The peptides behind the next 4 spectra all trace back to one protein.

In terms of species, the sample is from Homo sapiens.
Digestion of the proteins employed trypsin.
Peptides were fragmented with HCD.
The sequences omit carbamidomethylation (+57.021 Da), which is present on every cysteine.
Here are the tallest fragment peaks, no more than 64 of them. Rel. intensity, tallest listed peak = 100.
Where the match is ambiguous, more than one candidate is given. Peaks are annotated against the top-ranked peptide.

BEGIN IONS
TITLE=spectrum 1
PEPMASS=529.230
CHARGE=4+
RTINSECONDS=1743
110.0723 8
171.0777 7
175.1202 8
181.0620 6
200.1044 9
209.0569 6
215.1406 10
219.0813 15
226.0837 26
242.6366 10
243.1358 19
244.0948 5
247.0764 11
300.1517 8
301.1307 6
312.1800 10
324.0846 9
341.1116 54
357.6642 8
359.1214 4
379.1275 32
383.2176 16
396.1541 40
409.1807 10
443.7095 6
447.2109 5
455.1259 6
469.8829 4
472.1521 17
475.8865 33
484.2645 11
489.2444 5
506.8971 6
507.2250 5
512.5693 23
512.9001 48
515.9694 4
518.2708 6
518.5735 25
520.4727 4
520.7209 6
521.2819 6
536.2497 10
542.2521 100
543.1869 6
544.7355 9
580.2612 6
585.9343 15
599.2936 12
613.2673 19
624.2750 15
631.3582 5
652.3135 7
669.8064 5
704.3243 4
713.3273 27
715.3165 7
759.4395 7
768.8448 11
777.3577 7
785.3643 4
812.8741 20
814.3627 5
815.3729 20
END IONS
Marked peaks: 175.12 [y_1 +R], 312.18 [y_2 +H], 383.22 [y_3 +A], 484.26 [y_4 +T], 242.64 [y_4^2], 599.29 [y_5 +D], 300.15 [y_5^2], 357.66 [y_6^2 +D], 785.36 [y_7 +A], 443.71 [y_8^2 +T], 544.74 [y_10^2 +SD], 613.27 [y_11^2 +H], 409.18 [y_11^3], 669.81 [y_12^2 +L], 713.33 [y_13^2 +S], 475.89 [y_13^3], 777.36 [y_14^2 +Q], 518.57 [y_14^3], 812.87 [y_15^2 +A], 542.25 [y_15^3], 585.93 [y_16^3 +M], 624.28 [y_17^3 +D], 244.09 [b_2 +EN], 359.12 [b_3 +D], 704.32 [y_13-H2O^2], 768.84 [y_14-NH3^2], 226.08 [b_2-H2O], 341.11 [b_3-H2O], 472.15 [b_4-H2O], 543.19 [b_5-H2O], 200.10 [int(AQ)], 219.08 [int(DM-CO)], 247.08 [int(DM)], 110.07 [immonium H]
ID: ENDMAQSLHSDTADDTAHR
Probability: 99%

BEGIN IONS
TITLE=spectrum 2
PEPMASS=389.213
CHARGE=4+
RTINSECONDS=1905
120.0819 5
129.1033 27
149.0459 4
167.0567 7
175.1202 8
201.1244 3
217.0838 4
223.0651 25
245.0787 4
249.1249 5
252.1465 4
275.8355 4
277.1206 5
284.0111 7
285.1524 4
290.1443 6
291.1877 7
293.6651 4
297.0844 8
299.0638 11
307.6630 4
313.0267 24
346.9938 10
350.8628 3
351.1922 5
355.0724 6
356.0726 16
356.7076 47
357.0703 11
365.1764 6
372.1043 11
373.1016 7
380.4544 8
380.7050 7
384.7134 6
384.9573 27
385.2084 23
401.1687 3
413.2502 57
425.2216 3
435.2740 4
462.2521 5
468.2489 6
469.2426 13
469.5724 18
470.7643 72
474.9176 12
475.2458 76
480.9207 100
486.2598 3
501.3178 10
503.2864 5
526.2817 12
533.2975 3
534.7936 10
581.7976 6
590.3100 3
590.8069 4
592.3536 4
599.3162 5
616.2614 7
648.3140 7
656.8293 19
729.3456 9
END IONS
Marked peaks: 175.12 [y_1 +R], 291.19 [y_4^2 +HIR], 356.71 [y_5^2 +M], 413.25 [y_6^2 +L], 275.84 [y_6^3], 470.76 [y_7^2 +D], 534.79 [y_8^2 +Q], 599.32 [y_9^2 +E], 656.83 [y_10^2 +D], 480.92 [y_11^3 +K], 486.26 [b_4], 307.66 [b_5^2 +Q], 729.35 [b_6 +D], 365.18 [b_6^2], 462.25 [y_7-NH3^2], 526.28 [y_8-NH3^2], 590.31 [y_9-H2O^2], 590.81 [y_9-NH3^2], 648.31 [y_10-NH3^2], 468.25 [b_4-H2O], 384.71 [parent-H2O^4], 384.96 [parent-NH3^4], 217.08 [int(DE-CO)], 245.08 [int(DE)], 385.21 [parent-NH3^4 iso1]
ID: IKDEQDLMHIRR
Probability: 99%

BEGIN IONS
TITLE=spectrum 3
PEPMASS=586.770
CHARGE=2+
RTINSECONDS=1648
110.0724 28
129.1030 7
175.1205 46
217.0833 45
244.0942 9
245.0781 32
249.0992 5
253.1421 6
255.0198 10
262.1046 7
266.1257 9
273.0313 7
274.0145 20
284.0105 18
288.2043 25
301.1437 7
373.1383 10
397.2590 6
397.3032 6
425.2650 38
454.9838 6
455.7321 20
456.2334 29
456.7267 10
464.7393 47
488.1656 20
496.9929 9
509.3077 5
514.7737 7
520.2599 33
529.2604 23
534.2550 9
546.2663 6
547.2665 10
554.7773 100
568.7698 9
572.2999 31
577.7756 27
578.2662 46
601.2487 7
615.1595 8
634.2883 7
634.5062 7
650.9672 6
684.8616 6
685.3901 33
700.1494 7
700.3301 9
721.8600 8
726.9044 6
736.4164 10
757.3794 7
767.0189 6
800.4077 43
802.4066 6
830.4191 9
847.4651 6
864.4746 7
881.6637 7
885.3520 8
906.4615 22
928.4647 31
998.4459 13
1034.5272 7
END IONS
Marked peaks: 175.12 [y_1 +R], 288.20 [y_2 +I], 425.27 [y_3 +H], 572.30 [y_4 +M(+15.99)], 685.39 [y_5 +L], 800.41 [y_6 +D], 928.46 [y_7 +Q], 464.74 [y_7^2], 529.26 [y_8^2 +E], 245.08 [b_2 +DE], 373.14 [b_3 +Q], 488.17 [b_4 +D], 601.25 [b_5 +L], 885.35 [b_7 +M(+15.99)H], 736.42 [y_6-CH4SO], 864.47 [y_7-CH4SO], 455.73 [y_7-H2O^2], 520.26 [y_8-H2O^2], 217.08 [a_2], 554.78 [parent-CH4SO^2], 577.78 [parent-H2O^2], 578.27 [parent-NH3^2], 244.09 [int(QD)], 110.07 [immonium H]
ID: DEQDLM(+15.99)HIR
Probability: 90%

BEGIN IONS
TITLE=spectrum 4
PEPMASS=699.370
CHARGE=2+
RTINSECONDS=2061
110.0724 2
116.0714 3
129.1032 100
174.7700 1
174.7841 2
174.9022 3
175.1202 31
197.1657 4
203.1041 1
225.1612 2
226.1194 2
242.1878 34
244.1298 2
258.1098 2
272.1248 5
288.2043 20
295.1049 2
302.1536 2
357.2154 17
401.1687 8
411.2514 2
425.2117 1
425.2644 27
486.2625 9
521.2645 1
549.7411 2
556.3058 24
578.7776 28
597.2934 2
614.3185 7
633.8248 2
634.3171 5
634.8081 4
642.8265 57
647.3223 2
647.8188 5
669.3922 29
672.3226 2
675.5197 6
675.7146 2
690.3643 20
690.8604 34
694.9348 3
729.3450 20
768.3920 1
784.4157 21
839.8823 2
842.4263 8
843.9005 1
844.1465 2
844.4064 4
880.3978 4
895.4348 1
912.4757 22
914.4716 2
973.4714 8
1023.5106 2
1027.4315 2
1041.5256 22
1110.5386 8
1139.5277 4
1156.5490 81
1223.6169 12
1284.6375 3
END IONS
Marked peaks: 175.12 [y_1 +R], 288.20 [y_2 +I], 425.26 [y_3 +H], 556.31 [y_4 +M], 669.39 [y_5 +L], 784.42 [y_6 +D], 912.48 [y_7 +Q], 1041.53 [y_8 +E], 521.26 [y_8^2], 1156.55 [y_9 +D], 578.78 [y_9^2], 1284.64 [y_10 +K], 642.83 [y_10^2], 242.19 [b_2 +IK], 357.22 [b_3 +D], 486.26 [b_4 +E], 614.32 [b_5 +Q], 729.35 [b_6 +D], 842.43 [b_7 +L], 973.47 [b_8 +M], 1110.54 [b_9 +H], 1223.62 [b_10 +I], 1023.51 [y_8-H2O], 1139.53 [y_9-NH3], 633.82 [y_10-H2O^2], 634.32 [y_10-NH3^2], 225.16 [b_2-NH3], 597.29 [b_5-NH3], 690.36 [parent-H2O^2], 690.86 [parent-NH3^2], 244.13 [int(KD)], 258.11 [int(EQ)], 110.07 [immonium H]
ID: IKDEQDLMHIR
Probability: 99%

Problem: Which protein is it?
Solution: NUAK family SNF1-like kinase 2 (NUAK2, Q9H093).

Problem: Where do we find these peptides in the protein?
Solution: IKDEQDLMHIR (88-98), IKDEQDLMHIRR (88-99), DEQDLMHIR (90-98), ENDMAQSLHSDTADDTAHR (380-398).

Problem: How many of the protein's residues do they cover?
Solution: In residues: 31 of 628, or 5%.